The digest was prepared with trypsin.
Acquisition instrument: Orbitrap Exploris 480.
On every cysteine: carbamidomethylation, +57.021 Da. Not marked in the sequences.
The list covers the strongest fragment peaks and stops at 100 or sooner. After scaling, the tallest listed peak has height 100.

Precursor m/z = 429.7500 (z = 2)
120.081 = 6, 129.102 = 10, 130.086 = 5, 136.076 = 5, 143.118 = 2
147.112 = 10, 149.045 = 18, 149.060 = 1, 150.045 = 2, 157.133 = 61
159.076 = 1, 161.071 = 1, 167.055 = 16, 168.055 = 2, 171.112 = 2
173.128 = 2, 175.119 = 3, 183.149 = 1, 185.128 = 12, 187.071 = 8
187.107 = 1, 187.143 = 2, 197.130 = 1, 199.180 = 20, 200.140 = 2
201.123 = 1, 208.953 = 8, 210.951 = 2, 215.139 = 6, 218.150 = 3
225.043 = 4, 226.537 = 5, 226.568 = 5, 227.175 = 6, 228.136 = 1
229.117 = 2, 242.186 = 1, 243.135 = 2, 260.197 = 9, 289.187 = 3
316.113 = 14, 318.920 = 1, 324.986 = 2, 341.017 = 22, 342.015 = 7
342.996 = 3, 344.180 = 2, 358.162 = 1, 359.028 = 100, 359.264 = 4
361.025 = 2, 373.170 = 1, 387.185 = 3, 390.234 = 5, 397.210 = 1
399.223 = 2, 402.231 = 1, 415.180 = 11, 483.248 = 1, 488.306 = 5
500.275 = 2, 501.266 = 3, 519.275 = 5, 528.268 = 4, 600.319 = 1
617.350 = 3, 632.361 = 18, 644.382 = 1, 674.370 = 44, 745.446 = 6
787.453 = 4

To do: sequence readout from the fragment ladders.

The neutral mass calculated from the precursor m/z 429.7500 and charge 2+ is 857.485 Da.

From the C-terminus, the y series, with water plus one proton (19.018) as its origin:
y1 147.112: +128.094 = K
y2 260.197: +113.085 = L/I
y3 359.264: +99.067 = V
y4 488.306: +129.042 = E
y5 617.350: +129.044 = E
y6 674.370: +57.020 = G
y7 787.453: +113.083 = L/I
From: last y ion; to: whole peptide (MH+); difference: 71.04 = A

Sequence matched: ALGEEVLK (theoretical mass 857.486 Da). The mass differences alone cannot distinguish L from I.

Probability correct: 99%
Explained peaks: 147.112 = y1; 260.197 = y2; 359.264 = y3; 488.306 = y4; 617.350 = y5; 674.370 = y6; 787.453 = y7; 185.128 = b2; 129.102 = y1-H2O; 130.086 = y1-NH3; 242.186 = y2-H2O; 600.319 = y5-NH3; 157.133 = a2; 316.113 = internal GEE; 358.162 = internal EEV; 415.180 = internal GEEV